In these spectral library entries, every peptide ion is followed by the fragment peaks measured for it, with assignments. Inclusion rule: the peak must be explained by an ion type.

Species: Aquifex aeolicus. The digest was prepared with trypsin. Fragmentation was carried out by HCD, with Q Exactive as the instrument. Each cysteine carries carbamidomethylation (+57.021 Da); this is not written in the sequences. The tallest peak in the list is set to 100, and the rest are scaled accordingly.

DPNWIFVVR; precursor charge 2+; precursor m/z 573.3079
819.491 / 56 "y6", 633.409 / 100 "y5", 565.300 / 9 "precursor-NH3^2+ isotope", 564.796 / 7 "precursor-NH3^2+", 520.325 / 92 "y4", 515.791 / 7 "y8^2+",
513.206 / 7 "b4", 485.213 / 15 "a4", 373.255 / 16 "y3", 327.130 / 32 "b3", 274.187 / 12 "y2", 213.087 / 24 "b2",
185.092 / 30 "a2", 175.119 / 39 "y1", 159.092 / 27 "immonium W"
P(correct): 0.99

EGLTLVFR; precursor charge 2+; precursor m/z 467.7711
805.495 / 9 "y7", 748.476 / 8 "y6", 635.388 / 84 "y5", 534.340 / 69 "y4", 421.256 / 100 "y3", 394.245 / 5 "y7-H2O^2+",
383.193 / 33 "b4-H2O", 322.187 / 51 "y2", 305.160 / 6 "y2-NH3", 300.155 / 5 "b3", 282.145 / 8 "b3-H2O", 215.138 / 16 "int LT",
197.128 / 9 "int LT-H2O", 187.144 / 24 "int LT-CO", 187.071 / 20 "b2", 175.119 / 32 "y1", 171.112 / 10 "int GL", 169.061 / 10 "b2-H2O"
P(correct): 0.99

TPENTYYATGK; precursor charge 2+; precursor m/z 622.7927
1046.484 / 46 "y9", 917.428 / 100 "y8", 702.345 / 26 "y6", 613.797 / 30 "precursor-H2O^2+", 572.271 / 69 "y10^2+", 563.762 / 26 "y10-NH3^2+",
563.263 / 15 "y10-H2O^2+", 539.284 / 23 "y5", 376.221 / 19 "y4", 341.146 / 18 "int PEN", 328.152 / 18 "b3", 305.182 / 46 "y3",
227.102 / 24 "int PE", 204.134 / 39 "y2", 199.107 / 41 "b2", 171.113 / 33 "a2"
P(correct): 0.99

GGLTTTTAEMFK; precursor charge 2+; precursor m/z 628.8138
1029.491 / 70 "y9", 928.443 / 100 "y8", 910.431 / 7 "y8-H2O", 827.395 / 81 "y7", 809.384 / 6 "y7-H2O", 726.348 / 45 "y6",
625.301 / 24 "y5", 619.807 / 11 "precursor-H2O^2+", 554.265 / 19 "y4", 536.255 / 5 "y4-H2O", 425.221 / 29 "y3", 412.220 / 14 "b5-H2O",
403.182 / 5 "int TTAE", 332.128 / 5 "int AEM", 329.181 / 33 "b4", 311.171 / 15 "b4-H2O", 302.133 / 6 "int TAE", 301.186 / 6 "a4",
294.181 / 27 "y2", 272.161 / 5 "int GLT", 254.150 / 4 "int GLT-H2O", 228.134 / 40 "b3", 215.139 / 18 "int LT", 203.103 / 9 "int TT",
200.139 / 7 "a3", 197.128 / 6 "int LT-H2O", 187.144 / 8 "int LT-CO", 185.092 / 17 "int TT-H2O", 175.107 / 10 "int TT-CO"
P(correct): 0.99

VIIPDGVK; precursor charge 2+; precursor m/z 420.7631
741.454 / 13 "y7", 628.366 / 91 "y6", 610.357 / 7 "y6-H2O", 515.283 / 92 "y5", 497.272 / 6 "y5-H2O", 418.231 / 7 "y4",
383.195 / 5 "int IPDG", 369.177 / 19 "int PDGV", 303.203 / 29 "y3", 270.109 / 9 "int PDG", 258.144 / 5 "y5^2+", 246.181 / 5 "y2",
213.160 / 57 "b2", 213.087 / 5 "int PD", 211.143 / 4 "int IP", 185.165 / 100 "a2", 183.149 / 7 "int IP-CO"
P(correct): 0.99

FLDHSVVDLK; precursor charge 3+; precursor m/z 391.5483
660.393 / 24 "y6", 513.287 / 10 "y9^2+", 504.282 / 8 "y9-H2O^2+", 474.292 / 13 "y4", 453.209 / 7 "int LDHS", 401.202 / 7 "int SVVD",
399.229 / 11 "y7^2+", 375.225 / 13 "y3", 366.175 / 7 "int LDH", 340.125 / 7 "int DHS", 260.197 / 100 "y2", 242.186 / 9 "y2-H2O",
233.165 / 22 "a2"
P(correct): 0.99